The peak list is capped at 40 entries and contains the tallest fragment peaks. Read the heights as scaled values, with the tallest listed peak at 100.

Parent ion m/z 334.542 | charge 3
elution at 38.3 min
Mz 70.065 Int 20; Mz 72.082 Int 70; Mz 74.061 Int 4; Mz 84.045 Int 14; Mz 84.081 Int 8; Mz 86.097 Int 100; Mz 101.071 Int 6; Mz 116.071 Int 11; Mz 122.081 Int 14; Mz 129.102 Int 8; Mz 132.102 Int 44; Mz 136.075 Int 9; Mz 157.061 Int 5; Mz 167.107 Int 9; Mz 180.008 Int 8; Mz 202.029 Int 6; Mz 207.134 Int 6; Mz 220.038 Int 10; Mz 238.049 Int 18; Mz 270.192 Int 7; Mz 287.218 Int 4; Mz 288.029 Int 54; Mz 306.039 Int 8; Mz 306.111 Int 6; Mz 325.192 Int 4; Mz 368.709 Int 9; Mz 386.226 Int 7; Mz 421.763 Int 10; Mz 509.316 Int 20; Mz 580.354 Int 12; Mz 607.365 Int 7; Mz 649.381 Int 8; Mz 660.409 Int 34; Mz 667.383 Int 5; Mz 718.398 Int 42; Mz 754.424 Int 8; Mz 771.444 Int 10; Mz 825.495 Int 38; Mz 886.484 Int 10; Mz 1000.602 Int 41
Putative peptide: RLKASSQVL (fairly confident, 90%)
Elemental formula: C43H80N14O13
Intensity explained: 38%
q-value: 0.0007
From protein: Kanadaptin (SLC4A1AP, Q9BWU0)
Protein's organism: Homo sapiens
Measured neutral mass: 1000.604 Da
Peak assignments:
72.08 → imm V
84.05 → imm Q-NH3
84.08 → imm K-NH3
86.10 → imm L/I
101.07 → imm Q
132.10 → y1
270.19 → b2
386.23 → b7²⁺
754.42 → b7-NH3
771.44 → b7

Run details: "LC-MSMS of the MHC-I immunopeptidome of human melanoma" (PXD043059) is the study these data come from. The analysed material came from Homo sapiens. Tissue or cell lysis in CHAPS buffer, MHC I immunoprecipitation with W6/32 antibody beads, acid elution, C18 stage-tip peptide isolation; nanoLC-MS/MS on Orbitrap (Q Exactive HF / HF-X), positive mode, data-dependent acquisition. Recorded for this sample: extract: MHC class I immunoprecipitated peptides. No protease digestion was performed before the peptides were measured.